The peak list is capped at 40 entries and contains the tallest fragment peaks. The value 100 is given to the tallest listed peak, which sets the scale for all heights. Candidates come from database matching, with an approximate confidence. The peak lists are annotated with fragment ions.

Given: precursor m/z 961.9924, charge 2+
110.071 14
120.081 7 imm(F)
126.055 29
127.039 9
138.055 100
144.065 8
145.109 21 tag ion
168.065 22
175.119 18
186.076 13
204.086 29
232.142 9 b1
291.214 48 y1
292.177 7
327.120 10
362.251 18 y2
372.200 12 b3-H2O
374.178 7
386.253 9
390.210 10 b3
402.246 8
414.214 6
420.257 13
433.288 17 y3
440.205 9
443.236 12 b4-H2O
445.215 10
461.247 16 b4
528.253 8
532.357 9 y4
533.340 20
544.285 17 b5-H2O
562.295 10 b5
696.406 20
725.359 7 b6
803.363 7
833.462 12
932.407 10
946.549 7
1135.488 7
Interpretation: (itraq4)-SASATYFFEDQVAAK(itraq4)
Match probability: 99%
Could also be: none found
Modified residues: an iTRAQ 4-plex tag on the N-terminus and an iTRAQ 4-plex tag on K15
Precursor mass error: +1.9 ppm
Matched intensity: 34%
From protein: Platelet-activating factor acetylhydrolase (Pla2g7, Q60963)
Position in protein: 182-196
Precursor neutral mass: 1921.970 Da
Order taken from the database: A2-S3, F7-Q11

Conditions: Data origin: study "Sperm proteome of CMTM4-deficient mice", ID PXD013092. Organism: Mus musculus. The sample: material: sperm; itraq mix: Cmtm4 knockout and wild type. Digest: trypsin. The instrument in this experiment was Q Exactive.